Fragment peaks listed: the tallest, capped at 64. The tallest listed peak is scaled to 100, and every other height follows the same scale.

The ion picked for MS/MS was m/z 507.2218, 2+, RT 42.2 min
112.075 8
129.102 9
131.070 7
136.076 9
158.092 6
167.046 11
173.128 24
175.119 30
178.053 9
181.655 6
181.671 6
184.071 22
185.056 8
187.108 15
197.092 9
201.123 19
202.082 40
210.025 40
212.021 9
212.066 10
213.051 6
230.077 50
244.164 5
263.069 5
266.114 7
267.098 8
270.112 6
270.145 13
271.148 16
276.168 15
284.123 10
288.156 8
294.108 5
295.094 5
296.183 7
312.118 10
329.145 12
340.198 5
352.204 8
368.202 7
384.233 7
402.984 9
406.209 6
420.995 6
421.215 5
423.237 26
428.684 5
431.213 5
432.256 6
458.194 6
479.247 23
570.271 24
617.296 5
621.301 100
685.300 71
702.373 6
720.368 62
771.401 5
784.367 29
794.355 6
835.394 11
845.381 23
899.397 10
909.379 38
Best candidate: NDVDM(ox)FTR, 99%
PTMs: oxidation on M5
Calculated mass: 1012.4284 Da
Precursor error: +0.6 ppm
Matched intensity: 52%
Bond coverage: 7 of 7
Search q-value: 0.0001
Organism: Mycobacterium tuberculosis
Precursor neutral mass: 1012.429 Da
What each peak is:
112.075 8 ?
129.102 9 ?
131.070 7 ?
136.076 9 ?
158.092 6 y1-NH3
167.046 11 ?
173.128 24 ?
175.119 30 y1
178.053 9 ?
181.655 6 ?
181.671 6 ?
184.071 22 ?
185.056 8 ?
187.108 15 ?
197.092 9 ?
201.123 19 ?
202.082 40 a2
210.025 40 ?
212.021 9 ?
212.066 10 b2-H2O
213.051 6 b2-NH3
230.077 50 b2
244.164 5 ?
263.069 5 ?
266.114 7 ?
267.098 8 ?
270.112 6 ?
270.145 13 ?
271.148 16 ?
276.168 15 y2
284.123 10 ?
288.156 8 ?
294.108 5 ?
295.094 5 ?
296.183 7 ?
312.118 10 b3-NH3
329.145 12 b3
340.198 5 ?
352.204 8 ?
368.202 7 ?
384.233 7 ?
402.984 9 ?
406.209 6 y3-NH3
420.995 6 ?
421.215 5 ?
423.237 26 y3
428.684 5 ?
431.213 5 ?
432.256 6 ?
458.194 6 ?
479.247 23 ?
570.271 24 y4
617.296 5 ?
621.301 100 y5-CH4SO
685.300 71 y5
702.373 6 ?
720.368 62 y6-CH4SO
771.401 5 ?
784.367 29 y6
794.355 6 ?
835.394 11 y7-CH4SO
845.381 23 ?
899.397 10 y7
909.379 38 ?

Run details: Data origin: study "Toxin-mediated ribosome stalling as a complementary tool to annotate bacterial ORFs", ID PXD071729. The specimen is from Mycobacterium tuberculosis H37Rv. Digestion: trypsin. The data come from Orbitrap Eclipse.